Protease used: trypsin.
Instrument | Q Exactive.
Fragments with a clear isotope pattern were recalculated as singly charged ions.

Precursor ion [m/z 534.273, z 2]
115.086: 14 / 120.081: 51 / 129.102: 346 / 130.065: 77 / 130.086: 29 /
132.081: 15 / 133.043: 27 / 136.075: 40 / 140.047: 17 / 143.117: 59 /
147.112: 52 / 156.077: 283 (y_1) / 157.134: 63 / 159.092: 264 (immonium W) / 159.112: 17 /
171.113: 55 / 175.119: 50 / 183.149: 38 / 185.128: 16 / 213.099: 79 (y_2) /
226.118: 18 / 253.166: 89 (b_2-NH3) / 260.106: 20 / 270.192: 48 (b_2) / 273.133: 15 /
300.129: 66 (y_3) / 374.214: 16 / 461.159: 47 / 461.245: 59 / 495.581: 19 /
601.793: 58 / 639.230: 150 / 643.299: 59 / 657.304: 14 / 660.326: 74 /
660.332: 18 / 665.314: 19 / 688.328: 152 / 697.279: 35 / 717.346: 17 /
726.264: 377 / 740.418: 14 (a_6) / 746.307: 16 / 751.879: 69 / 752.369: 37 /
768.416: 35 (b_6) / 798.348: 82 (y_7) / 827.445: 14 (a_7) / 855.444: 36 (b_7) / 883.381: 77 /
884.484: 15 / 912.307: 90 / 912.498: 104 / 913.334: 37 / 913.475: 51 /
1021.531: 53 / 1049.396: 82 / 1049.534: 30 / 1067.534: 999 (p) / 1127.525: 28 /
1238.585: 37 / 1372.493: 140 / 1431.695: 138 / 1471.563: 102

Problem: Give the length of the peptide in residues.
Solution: A total of 9 residues.

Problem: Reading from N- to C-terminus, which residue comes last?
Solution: Histidine, written H.

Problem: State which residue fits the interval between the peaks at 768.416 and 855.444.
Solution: Taking the difference yields 87.028, in agreement with serine (S), residue mass 87.032.

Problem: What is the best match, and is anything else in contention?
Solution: IRPQSWSGH - highly likely

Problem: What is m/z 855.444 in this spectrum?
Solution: The signal at m/z 855.444 is annotated b_7: the first 7 residues (IRPQSWS), charge 1+.

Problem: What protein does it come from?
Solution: Uncharacterized protein (NEMVEDRAFT_v1g247592, A7SV43), residues 461 to 469; the same sequence is also encoded elsewhere (other genes: 1).

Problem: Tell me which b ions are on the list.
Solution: b2, b6 and b7.